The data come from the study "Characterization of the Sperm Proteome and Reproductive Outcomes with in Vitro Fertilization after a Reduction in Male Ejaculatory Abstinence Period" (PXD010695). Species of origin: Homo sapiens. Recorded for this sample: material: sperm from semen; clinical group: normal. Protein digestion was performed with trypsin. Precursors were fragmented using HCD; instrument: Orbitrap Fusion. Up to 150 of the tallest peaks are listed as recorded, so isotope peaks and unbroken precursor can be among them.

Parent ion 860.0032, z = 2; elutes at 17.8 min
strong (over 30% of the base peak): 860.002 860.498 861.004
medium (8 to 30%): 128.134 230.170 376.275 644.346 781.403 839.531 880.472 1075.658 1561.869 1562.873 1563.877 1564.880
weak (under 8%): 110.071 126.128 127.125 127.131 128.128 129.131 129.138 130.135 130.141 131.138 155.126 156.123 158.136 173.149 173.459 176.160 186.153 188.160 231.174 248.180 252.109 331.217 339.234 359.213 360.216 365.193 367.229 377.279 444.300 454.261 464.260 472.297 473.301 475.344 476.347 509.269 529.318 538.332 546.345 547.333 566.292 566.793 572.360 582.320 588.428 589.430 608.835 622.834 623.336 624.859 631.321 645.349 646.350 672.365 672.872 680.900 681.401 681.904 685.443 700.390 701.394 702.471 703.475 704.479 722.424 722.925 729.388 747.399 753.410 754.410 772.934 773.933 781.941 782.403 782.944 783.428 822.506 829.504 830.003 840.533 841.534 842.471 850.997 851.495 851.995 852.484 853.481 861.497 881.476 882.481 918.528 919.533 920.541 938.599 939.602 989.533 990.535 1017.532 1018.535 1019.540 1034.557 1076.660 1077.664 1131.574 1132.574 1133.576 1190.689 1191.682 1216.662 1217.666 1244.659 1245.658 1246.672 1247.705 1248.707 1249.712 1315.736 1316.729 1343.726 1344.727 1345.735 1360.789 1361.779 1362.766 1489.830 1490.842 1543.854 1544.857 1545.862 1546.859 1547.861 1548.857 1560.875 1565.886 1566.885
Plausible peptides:
1) [TMT6plex]-ELGDHVHNLVK[TMT6plex] [99%]
Modifications: a TMT 6/10/11-plex tag on the N-terminus and a TMT 6/10/11-plex tag on K11
Calculated monoisotopic mass: 1717.9881 Da
Explained intensity: 85%
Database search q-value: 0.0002
Species: Homo sapiens
Precursor neutral mass: 1717.992 Da
Order not shown by the fragments: none
Labelled peaks:
ion	m/z
H immonium	110.071
reporter ion	126.128
reporter ion	127.125
reporter ion	127.131
reporter ion	128.128
reporter ion	128.134
reporter ion	129.131
reporter ion	129.138
reporter ion	130.135
reporter ion	130.141
reporter ion	131.138
tag ion	230.170
tag ion isotope	231.174
int(HN)	252.109
a1	331.217
b1	359.213
b1 isotope	360.216
int(HNL)	365.193
y1	376.275
y1 isotope	377.279
a2	444.300
int(VHNL)	464.260
b2	472.297
b2 isotope	473.301
y2	475.344
y2 isotope	476.347
b7^2+	509.269
b3	529.318
y7^2+	538.332
b8^2+	566.292
b8^2+ isotope	566.793
y3	588.428
y3 isotope	589.430
b9^2+	622.834
b9^2+ isotope	623.336
b4	644.346
b4 isotope	645.349
b4 2nd isotope	646.350
b10^2+	672.365
b10^2+ isotope	672.872
y10^2+	680.900
y10^2+ isotope	681.401
y10^2+ 2nd isotope	681.904
y4-17	685.443
y4	702.471
y4 isotope	703.475
y4 2nd isotope	704.479
a5	753.410
a5 isotope	754.410
b5	781.403
b5 isotope	782.403
y5-17	822.506
y5	839.531
y5 isotope	840.533
y5 2nd isotope	841.534
precursor-18^2+	850.997
precursor-17^2+	851.495
precursor-17^2+ isotope	851.995
precursor^2+	860.002
precursor^2+ isotope	860.498
precursor^2+ 2nd isotope	861.004
b6	880.472
b6 isotope	881.476
b6 2nd isotope	882.481
y6	938.599
y6 isotope	939.602
a7	989.533
a7 isotope	990.535
b7	1017.532
b7 isotope	1018.535
b7 2nd isotope	1019.540
y7	1075.658
y7 isotope	1076.660
y7 2nd isotope	1077.664
b8	1131.574
b8 isotope	1132.574
b8 2nd isotope	1133.576
y8	1190.689
y8 isotope	1191.682
a9	1216.662
a9 isotope	1217.666
b9	1244.659
b9 isotope	1245.658
b9 2nd isotope	1246.672
y9	1247.705
y9 isotope	1248.707
y9 2nd isotope	1249.712
a10	1315.736
a10 isotope	1316.729
b10	1343.726
b10 isotope	1344.727
b10 2nd isotope	1345.735
y10	1360.789